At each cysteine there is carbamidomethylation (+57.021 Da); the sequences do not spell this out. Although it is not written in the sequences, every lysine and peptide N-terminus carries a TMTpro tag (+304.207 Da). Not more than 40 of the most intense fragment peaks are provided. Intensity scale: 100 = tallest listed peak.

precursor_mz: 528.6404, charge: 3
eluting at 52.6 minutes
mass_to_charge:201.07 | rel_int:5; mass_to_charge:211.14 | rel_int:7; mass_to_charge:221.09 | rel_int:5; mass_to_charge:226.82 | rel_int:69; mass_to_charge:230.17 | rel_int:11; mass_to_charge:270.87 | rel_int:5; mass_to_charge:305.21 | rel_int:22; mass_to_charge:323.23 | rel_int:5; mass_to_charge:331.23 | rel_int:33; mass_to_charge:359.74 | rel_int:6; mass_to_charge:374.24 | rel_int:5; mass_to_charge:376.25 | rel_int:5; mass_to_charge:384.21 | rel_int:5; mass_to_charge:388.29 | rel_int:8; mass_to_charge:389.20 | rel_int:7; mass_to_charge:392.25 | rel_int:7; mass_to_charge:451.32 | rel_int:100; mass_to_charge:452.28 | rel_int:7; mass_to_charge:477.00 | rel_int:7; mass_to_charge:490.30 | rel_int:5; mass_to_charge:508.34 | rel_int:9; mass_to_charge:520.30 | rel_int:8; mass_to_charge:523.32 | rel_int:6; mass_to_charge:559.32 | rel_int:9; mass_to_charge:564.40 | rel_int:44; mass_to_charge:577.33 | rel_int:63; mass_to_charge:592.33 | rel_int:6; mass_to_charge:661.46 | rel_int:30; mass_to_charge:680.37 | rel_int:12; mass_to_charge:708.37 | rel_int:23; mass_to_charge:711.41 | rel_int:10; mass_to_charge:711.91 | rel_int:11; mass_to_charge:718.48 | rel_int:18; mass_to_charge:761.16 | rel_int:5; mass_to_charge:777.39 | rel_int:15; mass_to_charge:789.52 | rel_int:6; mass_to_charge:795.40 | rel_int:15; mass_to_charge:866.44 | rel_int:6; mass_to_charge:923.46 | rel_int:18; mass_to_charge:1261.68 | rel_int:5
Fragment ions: y1 451.32, y2 564.40, y3 661.46, y3++ 331.23, y4 718.48, y4++ 359.74, y5 789.52, b1 392.25, b2 520.30, b3 577.33, b4 708.37, b5 795.40, b6 866.44, b7 923.46, b3-H2O 559.32, b5-H2O 777.39, a4 680.37, internal-PL 211.14, tag ion 305.21
Putative IDs:
* SQGMSAGPLK [confident, 99%]
Modified residues: only the fixed ones; Intensity explained: 69%; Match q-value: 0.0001; Organism: Bdellovibrio bacteriovorus; Observed mass: 1582.899 Da

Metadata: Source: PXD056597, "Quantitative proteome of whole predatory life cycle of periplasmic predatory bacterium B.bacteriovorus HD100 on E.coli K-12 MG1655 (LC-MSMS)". The sample was taken from Bdellovibrio bacteriovorus HD100. The sample: strain: HD100 and K-12 MG1655; material: cell pellet; genotype: wild type; medium: Ca/HEPES buffer. Protein digestion was performed with trypsin. Spectra were acquired on Orbitrap Fusion Lumos.